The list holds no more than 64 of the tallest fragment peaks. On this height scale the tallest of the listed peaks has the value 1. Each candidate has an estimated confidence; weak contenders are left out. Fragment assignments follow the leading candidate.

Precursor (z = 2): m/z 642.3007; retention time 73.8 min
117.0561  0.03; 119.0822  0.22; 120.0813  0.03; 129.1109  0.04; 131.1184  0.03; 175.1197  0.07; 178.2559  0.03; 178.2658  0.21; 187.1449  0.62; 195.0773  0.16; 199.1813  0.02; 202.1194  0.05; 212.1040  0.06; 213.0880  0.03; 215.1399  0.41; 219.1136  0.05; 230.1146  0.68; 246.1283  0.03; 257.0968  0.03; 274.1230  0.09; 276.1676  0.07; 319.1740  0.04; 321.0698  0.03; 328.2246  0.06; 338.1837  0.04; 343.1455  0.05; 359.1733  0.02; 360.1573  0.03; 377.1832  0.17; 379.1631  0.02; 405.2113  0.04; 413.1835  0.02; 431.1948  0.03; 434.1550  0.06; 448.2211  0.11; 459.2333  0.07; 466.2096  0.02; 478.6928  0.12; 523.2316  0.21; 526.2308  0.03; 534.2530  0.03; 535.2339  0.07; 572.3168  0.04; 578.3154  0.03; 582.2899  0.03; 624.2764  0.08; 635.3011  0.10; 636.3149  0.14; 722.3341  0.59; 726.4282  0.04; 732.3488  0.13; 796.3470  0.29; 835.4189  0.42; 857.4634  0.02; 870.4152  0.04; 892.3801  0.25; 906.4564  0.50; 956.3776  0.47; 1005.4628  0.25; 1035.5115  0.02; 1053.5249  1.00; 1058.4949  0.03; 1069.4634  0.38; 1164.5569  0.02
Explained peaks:
175.1197: y1 +R
319.1740: y3 +GS
466.2096: y4 +M(+15.99)
523.2316: y5 +G
636.3149: y6 +I
796.3470: y7 +C(+57.02)
956.3776: y8 +C(+57.02)
478.6928: y8²⁺
1069.4634: y9 +I
535.2339: y9²⁺
215.1399: b2 +TI
328.2246: b3 +I
459.2333: y5-CH4SO
572.3168: y6-CH4SO
732.3488: y7-CH4SO
892.3801: y8-CH4SO
1005.4628: y9-CH4SO
526.2308: y9-H2O²⁺
187.1449: a2
434.1550: internal IC(+57.02)C(+57.02)
Plausible peptides: {"TIIC(+57.02)C(+57.02)IGM(+15.99)GSR": 0.99}
Mass error: +2.8 ppm; Intensity explained: 41%; Protein's organism: Rhizobium etli; Order not shown by the fragments: T1-I2, G9-S10
Looks chimeric with: TQFAISTEETR (2+, m/z 641.82): b2 230.1146, y2 276.1676, b3 377.1832, y3 405.2113, b4 448.2211, y4 534.2530, y5 635.3011, y6 722.3341, y7 835.4189, y8 906.4564, y9 1053.5249

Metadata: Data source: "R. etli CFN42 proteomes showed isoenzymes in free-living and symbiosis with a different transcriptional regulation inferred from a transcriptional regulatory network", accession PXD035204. Derived from Rhizobium etli CFN 42. Conditions of this sample: strain: CFN42; material: bacteroids from root nodules; setting: symbiosis with Phaseolus vulgaris; time: 18 days post-inoculation. enzyme=trypsin. For these measurements the instrument was LTQ and fragmentation was done by HCD.